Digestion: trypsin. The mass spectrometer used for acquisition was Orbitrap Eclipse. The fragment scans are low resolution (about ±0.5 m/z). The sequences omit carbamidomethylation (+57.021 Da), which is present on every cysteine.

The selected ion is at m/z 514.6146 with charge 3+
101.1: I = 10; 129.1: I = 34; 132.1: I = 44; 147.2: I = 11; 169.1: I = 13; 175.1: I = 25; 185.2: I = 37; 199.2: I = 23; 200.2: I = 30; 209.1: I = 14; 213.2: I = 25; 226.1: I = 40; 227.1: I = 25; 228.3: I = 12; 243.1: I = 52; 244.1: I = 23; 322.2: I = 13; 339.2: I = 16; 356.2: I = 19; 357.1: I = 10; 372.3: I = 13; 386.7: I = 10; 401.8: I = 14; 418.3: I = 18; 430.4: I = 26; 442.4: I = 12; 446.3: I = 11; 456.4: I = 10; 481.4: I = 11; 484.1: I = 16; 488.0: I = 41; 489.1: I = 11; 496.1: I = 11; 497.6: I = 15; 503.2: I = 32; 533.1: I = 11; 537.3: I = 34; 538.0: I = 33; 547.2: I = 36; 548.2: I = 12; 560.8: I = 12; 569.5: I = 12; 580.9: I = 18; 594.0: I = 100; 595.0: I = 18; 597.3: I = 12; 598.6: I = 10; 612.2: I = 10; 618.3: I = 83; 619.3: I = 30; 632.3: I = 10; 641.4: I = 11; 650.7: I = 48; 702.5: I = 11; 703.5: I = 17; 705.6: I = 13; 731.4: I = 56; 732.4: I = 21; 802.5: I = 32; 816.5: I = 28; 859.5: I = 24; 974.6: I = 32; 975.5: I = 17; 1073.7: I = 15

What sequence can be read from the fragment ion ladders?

Precursor: m/z 514.6146; charge: 3+; neutral mass: 1540.822 Da.

y series, reading in from the C-terminus, initial value water plus a proton (19.018):
y1 175.1: +156.1 = R
y3 418.3: +243.2 = a gap (could be D + K/Q, or E + N, or G + W, or R + S, in either order)
y4 547.2: +128.9 = E
y5 618.3: +71.1 = A
y6 731.4: +113.1 = L/I
y7 859.5: +128.1 = K/Q
y8 974.6: +115.1 = D
y9 1073.7: +99.1 = V
Remaining mass between the last y ion and MH+: 468.1 = residues left unassigned

Reading from the N-terminal end, the b series starts at a proton (1.007):
b2 243.1: +242.1 = a gap (could be E + L/I, or K/Q + N, in either order)
b3 356.2: +113.1 = L/I

Given the precursor mass, the b ion at 356.2 and the y ion at 1073.7 break bonds that are 112.9 apart: L/I

These singly charged ions give only part of the sequence: (242.1 Da)LLVD(K/Q)LAE(243.2 Da)R. Each L may be isoleucine.

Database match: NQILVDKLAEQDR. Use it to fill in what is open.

242.1: NQ, 242.102 by calculation
243.2: QD, 243.086 by calculation
The peptide's calculated mass is 1540.821 Da.

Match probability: 0.99
Marked peaks:
| m/z | ion |
|---|---|
| 594.0 | y_10++ |
| 618.3 | y_5 |
| 731.4 | y_6 |
| 243.1 | b_2 |
| 650.7 | y_11++ |
| 488.0 | y_8++ |
| 547.2 | y_4 |
| 537.3 | y_9++ |
| 974.6 | y_8 |
| 619.3 | y_5 13C |
| 430.4 | y_7++ |
| 175.1 | y_1 |
| 859.5 | y_7 |
| 732.4 | y_6 13C |
| 356.2 | b_3 |
| 418.3 | y_3 |
| 975.5 | y_8 13C |
| 339.2 | b_3-NH3 |
| 1073.7 | y_9 |
| 548.2 | y_4 13C |